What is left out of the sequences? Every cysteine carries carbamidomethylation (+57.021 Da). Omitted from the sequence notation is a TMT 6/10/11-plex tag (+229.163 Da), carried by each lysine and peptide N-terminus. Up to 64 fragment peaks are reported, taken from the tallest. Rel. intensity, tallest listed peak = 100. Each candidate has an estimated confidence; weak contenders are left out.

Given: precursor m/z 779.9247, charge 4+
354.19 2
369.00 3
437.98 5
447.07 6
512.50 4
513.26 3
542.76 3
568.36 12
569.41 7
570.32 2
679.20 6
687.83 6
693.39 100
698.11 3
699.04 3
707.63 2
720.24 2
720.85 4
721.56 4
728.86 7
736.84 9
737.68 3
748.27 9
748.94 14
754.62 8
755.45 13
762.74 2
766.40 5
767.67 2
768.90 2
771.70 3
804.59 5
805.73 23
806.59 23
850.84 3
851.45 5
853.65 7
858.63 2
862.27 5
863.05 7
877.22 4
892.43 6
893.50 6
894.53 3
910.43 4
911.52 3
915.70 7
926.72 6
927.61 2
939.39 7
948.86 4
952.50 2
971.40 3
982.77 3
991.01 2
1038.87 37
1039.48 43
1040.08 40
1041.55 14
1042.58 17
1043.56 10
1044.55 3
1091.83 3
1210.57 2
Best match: QPIPASSMPQQIGIPTSSLTQVVHSAGR
Certainty: 90%
Elemental formula: C132[13C]4H227N38[15N]O42S; Protein's organism: Homo sapiens
Marked peaks: b3+ 568.36; y21+++ 736.84; b12++ 754.62; y16++ 805.73; b6-NH3+ 806.59; y17++ 862.27; y20++ 1038.87; b8+ 1041.55

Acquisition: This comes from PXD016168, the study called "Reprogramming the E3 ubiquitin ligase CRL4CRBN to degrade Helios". The sample analysed here came from Homo sapiens. Proteins were digested with trypsin. How were the spectra acquired? On Orbitrap Fusion Lumos, using CID. Fragments were measured at unit resolution, so match them within 0.5 m/z.